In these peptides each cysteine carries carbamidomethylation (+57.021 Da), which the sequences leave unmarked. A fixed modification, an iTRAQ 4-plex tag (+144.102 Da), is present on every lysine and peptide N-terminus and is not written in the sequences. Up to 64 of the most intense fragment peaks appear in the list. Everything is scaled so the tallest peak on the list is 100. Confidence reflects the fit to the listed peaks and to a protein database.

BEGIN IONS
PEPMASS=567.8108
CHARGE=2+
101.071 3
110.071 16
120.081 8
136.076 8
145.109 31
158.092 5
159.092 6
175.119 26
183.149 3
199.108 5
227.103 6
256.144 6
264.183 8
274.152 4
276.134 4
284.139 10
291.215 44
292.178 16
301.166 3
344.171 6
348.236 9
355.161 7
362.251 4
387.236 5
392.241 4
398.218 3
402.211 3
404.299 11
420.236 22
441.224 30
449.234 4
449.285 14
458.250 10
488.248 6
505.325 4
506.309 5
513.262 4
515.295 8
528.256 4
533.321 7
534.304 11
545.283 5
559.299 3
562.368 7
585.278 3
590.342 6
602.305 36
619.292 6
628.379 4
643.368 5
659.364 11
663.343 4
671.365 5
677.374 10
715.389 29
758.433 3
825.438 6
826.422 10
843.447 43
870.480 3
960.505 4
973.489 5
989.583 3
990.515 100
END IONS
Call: FQLGSPWR
Match confidence: 0.50
Other candidates: FQIGSPWR (prob. 0.50)
Precursor neutral mass: 1133.607 Da
Matched peaks for the first candidate:
843.447  y7
602.305  y5
145.109  cleaved tag
441.224  y3-17
715.389  y6
175.119  y1
420.236  b2
292.178  b1
659.364  b5-18
826.422  y7-17
284.139  internal PW
677.374  b5
458.250  y3
264.183  a1
120.081  F immonium
533.321  b3
590.342  b4
344.171  y2-17
256.144  internal PW-28
159.092  W immonium
825.438  y7-18
158.092  y1-17
545.283  y4
528.256  y4-17
392.241  a2
505.325  a3
960.505  b7
585.278  y5-17
559.299  parent-17^2+
101.071  Q immonium

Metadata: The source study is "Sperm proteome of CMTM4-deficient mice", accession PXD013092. Species: Mus musculus. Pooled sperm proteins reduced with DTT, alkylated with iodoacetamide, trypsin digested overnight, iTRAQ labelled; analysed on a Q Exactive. Experimental condition: material: sperm; itraq mix: Cmtm4 knockout and wild type. Cleaved with trypsin. What were the spectra measured on? Q Exactive.